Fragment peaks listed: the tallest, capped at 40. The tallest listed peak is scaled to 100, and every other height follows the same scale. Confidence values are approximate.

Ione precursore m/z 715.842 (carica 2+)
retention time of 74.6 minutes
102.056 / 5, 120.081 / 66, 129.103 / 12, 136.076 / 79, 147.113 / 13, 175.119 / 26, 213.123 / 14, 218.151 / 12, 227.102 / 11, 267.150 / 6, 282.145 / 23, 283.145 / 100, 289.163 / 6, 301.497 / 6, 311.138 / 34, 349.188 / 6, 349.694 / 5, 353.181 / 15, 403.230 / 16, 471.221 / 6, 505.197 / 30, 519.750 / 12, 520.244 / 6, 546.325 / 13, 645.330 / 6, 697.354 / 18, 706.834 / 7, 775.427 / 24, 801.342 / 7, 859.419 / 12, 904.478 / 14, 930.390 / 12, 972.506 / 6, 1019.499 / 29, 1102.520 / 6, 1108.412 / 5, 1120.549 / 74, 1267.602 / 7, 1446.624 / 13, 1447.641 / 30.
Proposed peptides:
* YFTDETQTNLAK - 99%
Chemical formula: C63H95N15O23
Bonds covered: 8 of 11
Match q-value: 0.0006
Source protein: E3 UFM1-protein ligase 1 (UFL1, Q5ZMG1)
Position in protein: 560-571
Taxon: Gallus gallus
Measured neutral mass: 1429.669 Da
Order not fixed by the main ion series: T6-Q7, T8-L10
What each peak is:
147.113,y(1)
218.151,y(2)
546.325,y(5)
775.427,y(7)
904.478,y(8)
1019.499,y(9)
1120.549,y(10)
1267.602,y(11)
311.138,b(2)
129.103,y(1)-H2O
283.145,a(2)
706.834,p-H2O(2+)
102.056,imm(E)
120.081,imm(F)
136.076,imm(Y)

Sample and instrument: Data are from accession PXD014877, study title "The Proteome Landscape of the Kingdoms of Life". Sample conditions: organism: Gallus gallus; fraction: high-pH fraction 7. Digestion protease: trypsin. The mass spectrometer used was Q Exactive, with HCD as the fragmentation method.